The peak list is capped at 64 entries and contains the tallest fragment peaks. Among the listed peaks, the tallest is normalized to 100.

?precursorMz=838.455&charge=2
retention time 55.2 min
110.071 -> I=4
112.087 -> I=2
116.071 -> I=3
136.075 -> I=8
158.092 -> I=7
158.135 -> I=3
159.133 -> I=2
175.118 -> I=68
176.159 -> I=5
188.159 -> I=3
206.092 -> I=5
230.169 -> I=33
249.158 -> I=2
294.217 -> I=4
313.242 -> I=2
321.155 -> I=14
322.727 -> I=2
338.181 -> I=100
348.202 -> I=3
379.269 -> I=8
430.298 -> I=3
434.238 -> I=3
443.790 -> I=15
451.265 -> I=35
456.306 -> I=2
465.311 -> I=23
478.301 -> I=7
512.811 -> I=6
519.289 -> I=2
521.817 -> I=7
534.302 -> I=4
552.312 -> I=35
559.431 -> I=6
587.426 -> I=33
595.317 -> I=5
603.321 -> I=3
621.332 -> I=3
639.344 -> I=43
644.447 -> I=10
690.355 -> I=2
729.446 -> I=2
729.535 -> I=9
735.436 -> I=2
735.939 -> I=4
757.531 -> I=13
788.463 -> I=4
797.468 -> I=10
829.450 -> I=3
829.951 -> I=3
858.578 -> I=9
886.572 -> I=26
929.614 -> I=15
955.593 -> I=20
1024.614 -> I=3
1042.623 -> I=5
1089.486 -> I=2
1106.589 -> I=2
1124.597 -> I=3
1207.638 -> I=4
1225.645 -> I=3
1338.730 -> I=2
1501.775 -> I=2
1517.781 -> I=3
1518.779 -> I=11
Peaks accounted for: 175.12 y1+, 338.18 y2+, 451.27 y3+, 552.31 y4+, 639.34 y5+, 1089.49 y9+, 587.43 b1+, 644.45 b2+, 757.53 b3+, 886.57 b4+, 519.29 b5++, 1124.60 b6+, 1225.65 b7+, 1338.73 b8+, 158.09 y1-NH3+, 321.16 y2-NH3+, 434.24 y3-NH3+, 534.30 y4-H2O+, 621.33 y5-H2O+, 1106.59 b6-H2O+, 1207.64 b7-H2O+, 559.43 a1+, 729.54 a3+, 858.58 a4+, 829.45 prec-H2O++, 112.09 Imm-R-NH3, 136.08 Imm-Y, 230.17 whole tag, 829.95 prec-H2O++ 13C
Ranking:
- [+229.1629]-K[+229.1629]GLEC[+47.9847]STLYR	0.90
Mods: a TMT 6/10/11-plex tag on the N-terminus, a TMT 6/10/11-plex tag on K1 and trioxidation on C5; Molecular formula: C66[13C]8H124N16[15N]2O23S; Matched intensity: 71%; Backbone bonds with an ion: 9 of 9; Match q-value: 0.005; Species: Mus musculus

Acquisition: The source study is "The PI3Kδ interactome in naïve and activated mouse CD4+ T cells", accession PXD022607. The sample analysed here came from Mus musculus. enzyme=trypsin. The instrument in this experiment was Q Exactive Plus; ions were fragmented by HCD.